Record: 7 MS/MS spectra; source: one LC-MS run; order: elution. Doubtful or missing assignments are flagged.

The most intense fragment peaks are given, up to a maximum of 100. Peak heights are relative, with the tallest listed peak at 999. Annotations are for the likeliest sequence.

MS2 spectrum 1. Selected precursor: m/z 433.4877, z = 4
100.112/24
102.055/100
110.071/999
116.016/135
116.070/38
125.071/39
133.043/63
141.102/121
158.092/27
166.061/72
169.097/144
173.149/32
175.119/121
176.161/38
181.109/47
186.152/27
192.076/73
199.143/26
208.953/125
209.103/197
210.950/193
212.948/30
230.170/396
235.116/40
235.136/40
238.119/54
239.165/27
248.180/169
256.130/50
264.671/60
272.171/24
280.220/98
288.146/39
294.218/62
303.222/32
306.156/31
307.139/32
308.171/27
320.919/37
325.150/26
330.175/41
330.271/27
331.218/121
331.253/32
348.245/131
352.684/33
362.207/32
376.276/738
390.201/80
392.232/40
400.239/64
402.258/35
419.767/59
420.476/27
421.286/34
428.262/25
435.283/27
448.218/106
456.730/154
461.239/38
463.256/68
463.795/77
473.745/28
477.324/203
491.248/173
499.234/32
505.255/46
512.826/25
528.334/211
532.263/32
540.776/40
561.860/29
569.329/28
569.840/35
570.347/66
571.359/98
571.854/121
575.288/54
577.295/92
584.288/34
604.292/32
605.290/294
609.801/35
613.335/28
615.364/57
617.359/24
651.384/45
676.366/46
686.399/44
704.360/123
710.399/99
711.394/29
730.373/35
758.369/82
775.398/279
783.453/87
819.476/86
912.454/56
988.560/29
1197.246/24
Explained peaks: {"y1": 376.276, "y2": 477.324, "y2++": 239.165, "y4": 651.384, "y6": 819.476, "b1": 331.218, "b2": 491.248, "b3": 605.290, "b4": 704.360, "b5": 775.398, "b6": 912.454, "b6++": 456.730, "b7++": 505.255, "b8++": 540.776, "b9++": 584.288, "b5-NH3": 758.369, "b6-NH3++": 448.218, "b8-NH3++": 532.263, "b9-H2O++": 575.288, "a1": 303.222, "a2": 463.256, "a3": 577.295, "a4": 676.366, "int PA-CO": 141.102, "int PA": 169.097, "int AH-CO": 181.109, "int AH": 209.103, "int HP": 235.116, "int PAS-H2O": 238.119, "int PAS": 256.130, "int AHP": 306.156, "int VAH": 308.171, "imm(H)": 110.071, "imm(C(cam))": 133.043, "whole tag": 230.170}
Proposed sequence: [+229.1629]-TC[+57.0215]NVAHPASSTK[+229.1629] (confidence 99%)

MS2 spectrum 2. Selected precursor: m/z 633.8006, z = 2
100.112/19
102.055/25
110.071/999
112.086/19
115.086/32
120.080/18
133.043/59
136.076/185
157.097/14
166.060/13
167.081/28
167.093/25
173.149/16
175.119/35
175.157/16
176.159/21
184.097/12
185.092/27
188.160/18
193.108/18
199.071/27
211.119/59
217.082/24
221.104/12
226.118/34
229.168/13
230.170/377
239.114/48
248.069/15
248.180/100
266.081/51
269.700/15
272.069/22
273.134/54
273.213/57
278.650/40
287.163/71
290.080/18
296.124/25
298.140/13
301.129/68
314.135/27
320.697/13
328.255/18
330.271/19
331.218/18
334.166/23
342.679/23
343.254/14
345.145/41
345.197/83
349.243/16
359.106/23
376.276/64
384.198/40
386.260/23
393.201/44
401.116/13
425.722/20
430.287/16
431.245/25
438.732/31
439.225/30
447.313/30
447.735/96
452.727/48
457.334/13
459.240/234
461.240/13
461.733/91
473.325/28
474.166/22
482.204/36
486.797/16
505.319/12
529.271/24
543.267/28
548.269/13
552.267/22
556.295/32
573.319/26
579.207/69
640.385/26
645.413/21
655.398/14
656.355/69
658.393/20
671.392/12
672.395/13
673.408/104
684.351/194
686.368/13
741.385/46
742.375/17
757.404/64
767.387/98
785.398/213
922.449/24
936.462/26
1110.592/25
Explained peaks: {"y2": 345.145, "y3": 482.204, "b1": 345.197, "b2": 459.240, "b3": 556.295, "b4": 684.351, "b5": 785.398, "b6++": 461.733, "b7++": 543.267, "b5-H2O": 767.387, "b6-H2O++": 452.727, "a2": 431.245, "a4": 656.355, "a5": 757.404, "int TH-CO": 211.119, "int TH-H2O": 221.104, "int PQ": 226.118, "int TH": 239.114, "int HY-CO": 273.134, "int HY": 301.129, "imm(H)": 110.071, "imm(Y)": 136.076, "whole tag": 230.170}
Proposed sequence: [+229.1629]-DNPQTHYY (confidence 99%)

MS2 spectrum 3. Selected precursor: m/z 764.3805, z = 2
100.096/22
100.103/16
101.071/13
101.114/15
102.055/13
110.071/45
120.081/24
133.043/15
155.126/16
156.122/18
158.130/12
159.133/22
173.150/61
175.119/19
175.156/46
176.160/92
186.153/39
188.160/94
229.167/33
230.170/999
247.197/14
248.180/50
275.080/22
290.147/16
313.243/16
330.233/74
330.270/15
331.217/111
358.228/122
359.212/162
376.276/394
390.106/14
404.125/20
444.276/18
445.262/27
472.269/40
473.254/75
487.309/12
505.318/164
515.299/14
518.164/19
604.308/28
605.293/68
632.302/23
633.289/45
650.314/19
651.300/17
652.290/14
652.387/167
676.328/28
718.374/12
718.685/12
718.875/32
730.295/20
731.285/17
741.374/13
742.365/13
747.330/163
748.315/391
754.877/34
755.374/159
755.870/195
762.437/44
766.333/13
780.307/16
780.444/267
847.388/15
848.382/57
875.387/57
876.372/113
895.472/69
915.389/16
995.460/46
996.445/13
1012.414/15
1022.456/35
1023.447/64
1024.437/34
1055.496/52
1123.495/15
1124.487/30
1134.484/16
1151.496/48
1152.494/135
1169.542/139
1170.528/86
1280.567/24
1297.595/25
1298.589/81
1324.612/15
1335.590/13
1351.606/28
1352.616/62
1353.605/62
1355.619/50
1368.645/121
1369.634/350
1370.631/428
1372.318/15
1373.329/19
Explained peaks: {"y1": 376.276, "y2": 505.318, "y3": 652.387, "y4": 780.444, "y5": 895.472, "y6": 1055.496, "y7": 1170.528, "b1": 358.228, "b2": 473.254, "b3": 633.289, "b4": 748.315, "b5": 876.372, "b6": 1023.447, "y2-H2O": 487.309, "y4-H2O": 762.437, "b4-NH3": 731.285, "a1": 330.233, "a2": 445.262, "a3": 605.293, "a5": 848.382, "parent-H2O++": 755.374, "parent-NH3++": 755.870, "int C[+57.0215]DQ": 404.125, "imm(Q)": 101.071, "imm(E)": 102.055, "imm(F)": 120.081, "imm(C(cam))": 133.043, "whole tag": 230.170}
Proposed sequence: [+229.1629]-QN[+0.9840]C[+57.0215]DQFEK[+229.1629] (confidence 90%); [+229.1629]-Q[+0.9840]NC[+57.0215]DQFEK[+229.1629] (confidence 5%)

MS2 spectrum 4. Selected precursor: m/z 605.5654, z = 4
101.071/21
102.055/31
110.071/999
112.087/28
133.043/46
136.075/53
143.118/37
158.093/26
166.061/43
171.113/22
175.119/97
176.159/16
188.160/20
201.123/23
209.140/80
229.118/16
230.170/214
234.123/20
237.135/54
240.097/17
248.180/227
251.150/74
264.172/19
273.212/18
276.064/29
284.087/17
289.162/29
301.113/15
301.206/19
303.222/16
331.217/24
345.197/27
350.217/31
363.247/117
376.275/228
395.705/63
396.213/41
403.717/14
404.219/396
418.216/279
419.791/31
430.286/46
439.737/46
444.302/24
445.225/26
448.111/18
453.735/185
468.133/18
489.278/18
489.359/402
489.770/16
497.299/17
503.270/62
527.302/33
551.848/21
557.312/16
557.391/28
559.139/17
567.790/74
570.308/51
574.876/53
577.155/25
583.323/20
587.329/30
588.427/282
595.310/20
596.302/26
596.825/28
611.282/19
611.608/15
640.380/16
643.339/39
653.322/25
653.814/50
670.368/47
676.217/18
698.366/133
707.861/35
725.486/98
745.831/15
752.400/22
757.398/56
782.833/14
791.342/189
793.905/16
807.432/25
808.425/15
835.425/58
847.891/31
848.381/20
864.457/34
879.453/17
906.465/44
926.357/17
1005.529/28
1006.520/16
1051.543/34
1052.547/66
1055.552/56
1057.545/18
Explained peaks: {"y1": 376.275, "y2": 489.359, "y3": 588.427, "y4": 725.486, "y4++": 363.247, "y5++": 419.791, "y7++": 557.312, "y9++": 643.339, "y10++": 707.861, "y11++": 757.398, "b3": 587.329, "b4": 698.366, "b5": 835.425, "b5++": 418.216, "b6": 906.465, "b6++": 453.735, "b7": 1005.529, "b7++": 503.270, "b8++": 567.790, "b9++": 596.302, "b10++": 653.814, "b12++": 791.342, "b13++": 847.891, "b14+++": 611.282, "b3-NH3": 570.308, "b6-NH3++": 445.225, "b12-NH3++": 782.833, "a4": 670.368, "a5": 807.432, "int AV-CO": 143.118, "int AV": 171.113, "int VE-CO": 201.123, "int HV-CO": 209.140, "int VE": 229.118, "int HV": 237.135, "int IH": 251.150, "int DC[+57.0215]": 276.064, "int IHV": 350.217, "int GDC[+57.0215]D": 448.111, "imm(Q)": 101.071, "imm(E)": 102.055, "imm(H)": 110.071, "imm(C(cam))": 133.043, "whole tag": 230.170}
Proposed sequence: [+229.1629]-QQTQ[-17.0265]HAVEGDC[+57.0215]DIHVLK[+229.1629] (confidence 35%); [+229.1629]-Q[-17.0265]QTQHAVEGDC[+57.0215]DIHVLK[+229.1629] (confidence 20%); [+229.1629]-QQ[-17.0265]TQHAVEGDC[+57.0215]DIHVLK[+229.1629] (confidence 20%)

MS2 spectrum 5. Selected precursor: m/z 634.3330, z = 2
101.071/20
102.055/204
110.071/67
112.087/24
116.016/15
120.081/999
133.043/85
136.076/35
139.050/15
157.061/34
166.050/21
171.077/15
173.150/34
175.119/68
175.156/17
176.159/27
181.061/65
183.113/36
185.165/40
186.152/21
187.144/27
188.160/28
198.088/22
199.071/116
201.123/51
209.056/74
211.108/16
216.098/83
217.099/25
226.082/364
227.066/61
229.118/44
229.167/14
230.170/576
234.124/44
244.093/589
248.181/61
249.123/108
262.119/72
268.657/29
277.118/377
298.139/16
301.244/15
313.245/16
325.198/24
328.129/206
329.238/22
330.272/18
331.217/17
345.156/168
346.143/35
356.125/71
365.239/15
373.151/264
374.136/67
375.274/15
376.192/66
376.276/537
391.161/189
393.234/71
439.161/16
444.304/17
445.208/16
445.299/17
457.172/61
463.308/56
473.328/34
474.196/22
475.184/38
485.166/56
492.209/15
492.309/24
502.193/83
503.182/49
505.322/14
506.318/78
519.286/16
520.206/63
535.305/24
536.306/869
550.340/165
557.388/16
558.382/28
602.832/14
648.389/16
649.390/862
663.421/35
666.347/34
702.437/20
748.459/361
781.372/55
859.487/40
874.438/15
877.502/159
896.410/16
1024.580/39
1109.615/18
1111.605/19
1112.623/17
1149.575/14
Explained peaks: {"y1": 376.276, "y2": 536.306, "y3": 649.390, "y4": 748.459, "y5": 877.502, "b2": 244.093, "b3": 391.161, "b4": 520.206, "y5-H2O": 859.487, "b2-H2O": 226.082, "b2-NH3": 227.066, "b3-H2O": 373.151, "b3-NH3": 374.136, "b4-H2O": 502.193, "b4-NH3": 503.182, "a1": 102.055, "a2": 216.098, "a4": 492.209, "int EV-CO": 201.123, "int EV-H2O": 211.108, "int EV": 229.118, "int NF-CO": 234.124, "int FE-CO": 249.123, "int NF": 262.119, "int FE": 277.118, "imm(F)": 120.081, "imm(C(cam))": 133.043, "whole tag": 230.170}
Proposed sequence: ENFEVLC[+57.0215]K[+229.1629] (confidence 99%)

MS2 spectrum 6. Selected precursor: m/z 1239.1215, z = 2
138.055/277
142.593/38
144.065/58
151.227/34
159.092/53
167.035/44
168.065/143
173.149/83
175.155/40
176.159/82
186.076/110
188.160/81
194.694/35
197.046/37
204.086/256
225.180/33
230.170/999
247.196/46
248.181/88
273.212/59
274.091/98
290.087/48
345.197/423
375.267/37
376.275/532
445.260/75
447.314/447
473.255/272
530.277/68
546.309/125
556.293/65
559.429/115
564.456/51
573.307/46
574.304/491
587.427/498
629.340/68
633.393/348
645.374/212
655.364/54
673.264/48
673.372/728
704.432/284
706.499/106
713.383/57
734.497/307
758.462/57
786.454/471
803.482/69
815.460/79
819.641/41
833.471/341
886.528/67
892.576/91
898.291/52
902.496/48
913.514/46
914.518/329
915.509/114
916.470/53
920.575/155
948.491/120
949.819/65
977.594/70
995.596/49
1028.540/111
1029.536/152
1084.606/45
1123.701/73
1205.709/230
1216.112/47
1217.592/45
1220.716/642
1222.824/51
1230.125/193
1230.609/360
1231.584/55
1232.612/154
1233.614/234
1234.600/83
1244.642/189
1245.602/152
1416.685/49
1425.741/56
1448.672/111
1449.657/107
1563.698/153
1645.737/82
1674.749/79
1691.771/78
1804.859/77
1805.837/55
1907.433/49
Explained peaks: {"y1": 376.275, "y2": 447.314, "y3": 633.393, "y4": 704.432, "y5": 833.471, "y6": 948.491, "y9": 1233.614, "y11": 1449.657, "y12": 1563.698, "y13": 1691.771, "y14": 1804.859, "b1": 345.197, "b2": 473.255, "b3": 574.304, "b4": 673.372, "b5": 786.454, "b6": 914.518, "b7": 1028.540, "b9": 1244.642, "y5-H2O": 815.460, "y13-NH3": 1674.749, "b3-H2O": 556.293, "b4-H2O": 655.364, "a2": 445.260, "a3": 546.309, "a4": 645.374, "a5": 758.462, "parent-H2O++": 1230.125, "parent-NH3++": 1230.609, "imm(W)": 159.092, "whole tag": 230.170}
Proposed sequence: [+229.1629]-DQTVIQNTDGNNN[+0.9840]EAWAK[+229.1629] (confidence 65%); [+229.1629]-DQTVIQN[+0.9840]TDGNNNEAWAK[+229.1629] (confidence 20%); [+229.1629]-DQTVIQNTDGN[+0.9840]NNEAWAK[+229.1629] (confidence 10%)

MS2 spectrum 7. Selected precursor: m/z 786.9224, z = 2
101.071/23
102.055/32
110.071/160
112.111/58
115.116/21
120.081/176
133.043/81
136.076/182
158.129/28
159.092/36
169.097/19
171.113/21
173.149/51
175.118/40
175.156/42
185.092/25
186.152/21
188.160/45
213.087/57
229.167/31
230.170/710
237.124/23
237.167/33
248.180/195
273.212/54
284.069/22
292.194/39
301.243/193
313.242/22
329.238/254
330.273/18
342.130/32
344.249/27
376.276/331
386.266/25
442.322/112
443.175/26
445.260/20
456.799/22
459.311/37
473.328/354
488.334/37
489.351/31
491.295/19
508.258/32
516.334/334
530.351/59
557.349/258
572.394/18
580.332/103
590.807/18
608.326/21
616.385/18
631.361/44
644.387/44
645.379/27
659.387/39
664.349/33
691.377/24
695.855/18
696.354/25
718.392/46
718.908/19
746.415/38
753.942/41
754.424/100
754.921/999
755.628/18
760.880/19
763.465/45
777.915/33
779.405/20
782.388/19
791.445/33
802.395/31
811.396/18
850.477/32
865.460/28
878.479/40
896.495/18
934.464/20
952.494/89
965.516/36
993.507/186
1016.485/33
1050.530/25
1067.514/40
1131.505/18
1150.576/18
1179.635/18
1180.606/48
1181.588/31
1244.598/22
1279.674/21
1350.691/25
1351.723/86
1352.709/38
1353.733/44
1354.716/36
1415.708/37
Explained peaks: {"y1": 376.276, "y3": 580.332, "y5": 782.388, "y7": 1016.485, "y8": 1131.505, "y9": 1244.598, "b1": 329.238, "b2": 442.322, "b3": 557.349, "b4": 644.387, "b5": 791.445, "b6": 878.479, "b7": 993.507, "b8": 1050.530, "y2-CH4SO": 459.311, "y3-CH4SO": 516.334, "y4-CH4SO": 631.361, "y5-CH4SO": 718.392, "y6-CH4SO": 865.460, "y7-CH4SO": 952.494, "y8-CH4SO": 1067.514, "y9-CH4SO": 1180.606, "a1": 301.243, "a4": 616.385, "a7": 965.516, "parent-CH4SO++": 754.921, "parent-H2O++": 777.915, "imm(F)": 120.081, "whole tag": 230.170}
Proposed sequence: [+229.1629]-VLDSFSN[+0.9840]GM[+15.9949]K[+229.1629] (confidence 99%)

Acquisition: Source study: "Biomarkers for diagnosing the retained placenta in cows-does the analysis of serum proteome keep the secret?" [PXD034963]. The sample was obtained from Bos taurus. The sample: material: serum; time: 12-24 h after calving; mixed groups: retained placenta and physiologic puerperium samples plus pooled internal standard. Enzyme: trypsin. The peptides were measured on Q Exactive.